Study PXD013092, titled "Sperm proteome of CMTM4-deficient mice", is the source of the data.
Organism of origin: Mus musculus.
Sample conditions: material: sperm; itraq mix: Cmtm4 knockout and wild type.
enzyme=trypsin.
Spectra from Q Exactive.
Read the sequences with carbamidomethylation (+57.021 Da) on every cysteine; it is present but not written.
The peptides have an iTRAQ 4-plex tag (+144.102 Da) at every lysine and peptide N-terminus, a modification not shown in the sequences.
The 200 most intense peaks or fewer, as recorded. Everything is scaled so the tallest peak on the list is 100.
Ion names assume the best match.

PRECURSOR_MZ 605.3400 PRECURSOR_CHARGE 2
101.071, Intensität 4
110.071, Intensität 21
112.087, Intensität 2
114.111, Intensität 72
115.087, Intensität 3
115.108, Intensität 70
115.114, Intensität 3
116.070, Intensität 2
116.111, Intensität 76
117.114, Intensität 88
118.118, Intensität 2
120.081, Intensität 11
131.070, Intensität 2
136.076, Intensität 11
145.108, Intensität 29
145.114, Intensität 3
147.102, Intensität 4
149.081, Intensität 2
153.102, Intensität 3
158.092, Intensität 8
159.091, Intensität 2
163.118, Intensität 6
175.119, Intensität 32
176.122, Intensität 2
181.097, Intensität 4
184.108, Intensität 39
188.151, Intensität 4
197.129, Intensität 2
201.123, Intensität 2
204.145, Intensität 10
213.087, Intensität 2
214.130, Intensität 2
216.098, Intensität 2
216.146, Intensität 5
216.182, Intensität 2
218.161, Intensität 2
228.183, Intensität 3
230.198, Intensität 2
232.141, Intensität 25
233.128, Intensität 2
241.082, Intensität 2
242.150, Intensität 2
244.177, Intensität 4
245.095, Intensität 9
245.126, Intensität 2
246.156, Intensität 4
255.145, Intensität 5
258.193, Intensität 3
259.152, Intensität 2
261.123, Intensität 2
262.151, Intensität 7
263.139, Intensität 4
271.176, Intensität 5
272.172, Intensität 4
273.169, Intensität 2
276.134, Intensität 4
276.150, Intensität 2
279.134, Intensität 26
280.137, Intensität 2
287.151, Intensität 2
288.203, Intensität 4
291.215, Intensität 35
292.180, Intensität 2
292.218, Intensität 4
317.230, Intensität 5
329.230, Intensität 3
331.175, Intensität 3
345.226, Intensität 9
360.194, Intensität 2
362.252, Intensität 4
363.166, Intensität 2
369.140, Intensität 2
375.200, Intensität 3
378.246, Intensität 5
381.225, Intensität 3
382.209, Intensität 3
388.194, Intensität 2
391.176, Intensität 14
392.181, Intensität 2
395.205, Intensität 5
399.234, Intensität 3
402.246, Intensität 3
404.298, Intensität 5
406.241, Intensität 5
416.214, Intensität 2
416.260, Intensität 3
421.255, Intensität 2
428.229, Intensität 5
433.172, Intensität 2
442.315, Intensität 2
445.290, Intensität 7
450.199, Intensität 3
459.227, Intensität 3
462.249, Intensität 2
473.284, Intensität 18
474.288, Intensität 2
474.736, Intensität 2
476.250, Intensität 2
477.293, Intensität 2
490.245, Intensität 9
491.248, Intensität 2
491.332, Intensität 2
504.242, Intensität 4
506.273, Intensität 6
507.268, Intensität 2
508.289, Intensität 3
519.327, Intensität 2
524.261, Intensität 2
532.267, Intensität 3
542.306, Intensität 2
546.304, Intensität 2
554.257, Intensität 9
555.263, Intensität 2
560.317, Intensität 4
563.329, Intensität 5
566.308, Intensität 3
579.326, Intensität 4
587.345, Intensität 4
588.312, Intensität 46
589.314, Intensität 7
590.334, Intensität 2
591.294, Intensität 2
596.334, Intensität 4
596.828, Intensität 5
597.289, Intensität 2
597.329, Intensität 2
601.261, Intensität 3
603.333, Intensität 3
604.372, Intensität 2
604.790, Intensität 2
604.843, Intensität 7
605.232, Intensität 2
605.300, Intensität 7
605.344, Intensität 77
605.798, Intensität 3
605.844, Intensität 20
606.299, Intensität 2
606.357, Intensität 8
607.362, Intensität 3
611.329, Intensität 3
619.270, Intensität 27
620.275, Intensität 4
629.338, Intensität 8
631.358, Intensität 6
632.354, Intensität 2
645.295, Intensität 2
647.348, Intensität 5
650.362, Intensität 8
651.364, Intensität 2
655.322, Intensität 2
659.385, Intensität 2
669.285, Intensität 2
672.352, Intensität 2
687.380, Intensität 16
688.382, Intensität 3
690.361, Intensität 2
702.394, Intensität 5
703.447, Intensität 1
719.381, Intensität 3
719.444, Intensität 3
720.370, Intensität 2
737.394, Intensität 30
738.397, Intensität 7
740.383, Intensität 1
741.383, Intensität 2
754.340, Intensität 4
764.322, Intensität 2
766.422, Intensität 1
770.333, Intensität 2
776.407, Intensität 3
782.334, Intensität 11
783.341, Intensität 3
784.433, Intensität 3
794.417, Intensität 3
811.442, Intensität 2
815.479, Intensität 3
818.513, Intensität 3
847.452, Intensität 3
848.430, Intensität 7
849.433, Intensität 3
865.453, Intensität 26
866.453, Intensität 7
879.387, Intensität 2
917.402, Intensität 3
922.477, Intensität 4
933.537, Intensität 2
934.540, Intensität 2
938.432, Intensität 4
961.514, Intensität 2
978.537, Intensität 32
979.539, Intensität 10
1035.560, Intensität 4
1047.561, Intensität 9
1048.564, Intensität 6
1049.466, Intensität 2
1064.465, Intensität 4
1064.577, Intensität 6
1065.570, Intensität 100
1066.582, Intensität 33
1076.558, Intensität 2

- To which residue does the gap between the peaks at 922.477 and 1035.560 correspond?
  That is a gap of 113.083, so it matches leucine or isoleucine (L/I) (residue mass 113.084).

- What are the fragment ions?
  reporter 117.114
reporter 116.111
reporter 114.111
reporter 115.108
y1 175.119
y8 978.537
y6 737.394
intact tag 145.108
y7 865.453
b1 232.141
b3 473.284
immonium F 120.081
a1 204.145
y8 13C 979.539
b2 345.226
y5 650.362
y1-NH3 158.092
b5-H2O 629.338
y6 13C 738.397
y7 13C 866.453
y7-NH3 848.430
a3 445.290
a2 317.230
y2-NH3 271.176
p-NH3++ 596.828
b5 647.348
y4 563.329
immonium Q 101.071
b7 922.477
b8 1035.560
y2 288.203
b4 560.317
p-H2O++ 596.334
y7-NH3 13C 849.433
reporter 115.114
b6-H2O 776.407
int. QSSF 450.199
b6 794.417
y6-H2O 719.381
y3-NH3 399.234
y3 416.260
b4-H2O 542.306
b3 13C 474.288
immonium R-NH3 112.087
y6-NH3 720.370
y4-NH3 546.304
int. LQSS 416.214
int. SFQ 363.166
p-NH3++ 13C 597.329
y1 13C 176.122
y8-NH3 961.514
y5 13C 651.364
int. SFQL 476.250
reporter 13C 118.118
y6-H2O++ 360.194
a6 766.422

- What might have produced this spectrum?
  SLQSSFQLR, 99%

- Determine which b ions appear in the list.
  b1, b2, b3, b4, b5, b6, b7 and b8.

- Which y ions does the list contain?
  y1, y2, y3, y4, y5, y6, y7 and y8.